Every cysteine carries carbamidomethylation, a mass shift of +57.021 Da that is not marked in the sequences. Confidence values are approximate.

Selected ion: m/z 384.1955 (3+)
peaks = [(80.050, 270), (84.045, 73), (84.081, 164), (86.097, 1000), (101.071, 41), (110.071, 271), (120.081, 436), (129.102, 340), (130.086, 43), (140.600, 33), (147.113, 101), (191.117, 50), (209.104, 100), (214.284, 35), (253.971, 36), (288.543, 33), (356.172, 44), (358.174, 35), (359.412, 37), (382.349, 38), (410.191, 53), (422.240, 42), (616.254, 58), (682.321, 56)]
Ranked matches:
#1 LFAHMEFQK, 0.99
Chemical formula: C54H79N13O13S
Matched intensity: 82%
Backbone bonds with an ion: 4 of 8
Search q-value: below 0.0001
From protein: Alpha-aminoadipate lysW ligase LysX (lysX1, A0A060HMP5)
Taxon: Nitrososphaera viennensis
Precursor neutral mass: 1149.565 Da
Annotation:
147.113: y1
422.240: y3
682.321: y5
410.191: y6++
129.102: y1-H2O
130.086: y1-NH3
356.172: b6-H2O++
209.104: internal AH
84.045: immonium E-H2O
84.081: immonium K-NH3
86.097: immonium L/I
101.071: immonium Q
110.071: immonium H
120.081: immonium F

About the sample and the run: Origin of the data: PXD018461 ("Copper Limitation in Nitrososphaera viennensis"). Taxonomy: Nitrososphaera viennensis EN76. Conditions of this sample: strain: EN76; material: cells; treatment: copper limitation (TETA chelator); time: 13 days; extract: TRIzol protein extract. The peptides come from proteins digested with trypsin. Instrument of acquisition: Q Exactive Plus. Fragment m/z values are singly charged equivalents where a charge could be assigned, and as recorded otherwise.